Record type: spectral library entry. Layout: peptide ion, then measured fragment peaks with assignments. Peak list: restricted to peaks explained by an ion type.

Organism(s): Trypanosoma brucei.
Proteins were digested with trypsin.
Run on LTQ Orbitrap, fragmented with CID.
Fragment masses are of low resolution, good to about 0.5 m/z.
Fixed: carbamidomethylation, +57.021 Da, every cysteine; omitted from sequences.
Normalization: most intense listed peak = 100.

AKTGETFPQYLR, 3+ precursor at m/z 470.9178
{288.31, 3} [y2];
{338.83, 100} [y5++];
{359.22, 10} [b7-H2O++];
{368.31, 17} [b7++];
{412.48, 8} [y6++];
{451.62, 11} [y3];
{579.62, 5} [y4];
{588.50, 9} [b6];
{589.50, 4} [b6 isotope];
{606.58, 11} [y10++];
{676.55, 50} [y5];
{677.74, 2} [y5 isotope];
{735.40, 57} [b7];
{736.42, 2} [b7 isotope]
How sure: very high, 99%